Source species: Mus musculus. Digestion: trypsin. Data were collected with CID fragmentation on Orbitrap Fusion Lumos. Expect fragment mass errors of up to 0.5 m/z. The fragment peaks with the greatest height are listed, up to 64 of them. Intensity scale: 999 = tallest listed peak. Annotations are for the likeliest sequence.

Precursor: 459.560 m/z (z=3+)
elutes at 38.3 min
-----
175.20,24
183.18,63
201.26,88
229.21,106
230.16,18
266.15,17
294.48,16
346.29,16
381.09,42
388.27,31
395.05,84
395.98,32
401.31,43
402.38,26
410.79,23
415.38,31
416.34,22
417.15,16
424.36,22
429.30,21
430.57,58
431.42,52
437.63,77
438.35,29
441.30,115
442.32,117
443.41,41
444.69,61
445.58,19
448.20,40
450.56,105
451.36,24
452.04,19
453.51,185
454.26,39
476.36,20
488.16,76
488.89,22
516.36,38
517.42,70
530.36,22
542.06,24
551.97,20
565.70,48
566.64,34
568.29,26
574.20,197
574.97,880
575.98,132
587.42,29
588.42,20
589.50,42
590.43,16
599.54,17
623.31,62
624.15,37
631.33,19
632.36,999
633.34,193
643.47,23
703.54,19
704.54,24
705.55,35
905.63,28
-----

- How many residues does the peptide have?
  A total of 12 residues.

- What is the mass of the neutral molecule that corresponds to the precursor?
  The expression (m/z − 1.00728) × 3 evaluates to 1375.658 Da.

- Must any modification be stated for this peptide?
  Yes, it has acetylation on the N-terminus.

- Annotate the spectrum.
  175.20 -> y1, 201.26 -> a1 or b3²⁺, 229.21 -> b1, 401.31 -> b3, 453.51 -> y8²⁺, 488.89 -> y9²⁺, 517.42 -> y4, 574.97 -> y11²⁺, 587.42 -> b5, 905.63 -> y8

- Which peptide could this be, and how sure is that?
  (+42.01)-WTAADMAAQITR
Estimated probability: 0.90
Runners-up: none in contention

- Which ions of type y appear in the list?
  y1, y4, y8, y9 and y11.

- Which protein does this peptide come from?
  H-2 class I histocompatibility antigen, D-B alpha chain (H2-D1, P01899), residues 157 to 168 (other genes whose proteins hold it: 12).

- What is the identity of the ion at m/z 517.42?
  At m/z 517.42: y4, corresponding to the last 4 residues (QITR), charge 1+.